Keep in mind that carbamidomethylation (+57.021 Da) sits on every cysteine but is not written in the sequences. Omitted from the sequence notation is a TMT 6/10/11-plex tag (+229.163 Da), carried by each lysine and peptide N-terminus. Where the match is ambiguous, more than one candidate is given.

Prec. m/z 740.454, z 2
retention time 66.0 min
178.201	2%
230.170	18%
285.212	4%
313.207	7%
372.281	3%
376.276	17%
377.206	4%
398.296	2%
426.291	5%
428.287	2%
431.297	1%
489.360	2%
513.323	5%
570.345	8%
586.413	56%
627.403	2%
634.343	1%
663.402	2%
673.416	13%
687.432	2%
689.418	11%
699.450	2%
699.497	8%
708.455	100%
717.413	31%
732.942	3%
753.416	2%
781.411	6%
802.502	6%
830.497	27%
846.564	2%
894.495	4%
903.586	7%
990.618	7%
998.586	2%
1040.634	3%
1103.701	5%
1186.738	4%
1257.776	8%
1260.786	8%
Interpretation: M[Oxidation]LSGFIPLK, 0.99
Modifications: oxidation on M1; Monoisotopic mass: 1478.8937 Da; Explained intensity: 79%; Bond coverage: 8 of 8; Observed mass: 1478.893 Da
Assignments: intact tag at 230.170 | y1 at 376.276 | b1 at 377.206 | b2-CH4SO at 426.291 | y2 at 489.360 | b3-CH4SO at 513.323 | b4-CH4SO at 570.345 | y3 at 586.413 | b4 at 634.343 | y4 at 699.497 | p-CH4SO^2+ at 708.455 | b5-CH4SO at 717.413 | a5 at 753.416 | b5 at 781.411 | b6-CH4SO at 830.497 | y5 at 846.564 | b6 at 894.495 | y6 at 903.586 | y7 at 990.618 | b8-CH4SO at 1040.634 | y8 at 1103.701

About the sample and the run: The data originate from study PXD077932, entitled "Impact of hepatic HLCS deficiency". The sample material stems from Mus musculus. The sample: run type: fraction series; material: liver; genotype: Hlcs floxed; time: 24 h fasted; tmt mix: eGFP-injected control and iCre-injected Hlcs liver knockout; fraction: 24. Proteins were cut into peptides with trypsin. Note that the data were acquired on Orbitrap Fusion Lumos with HCD fragmentation.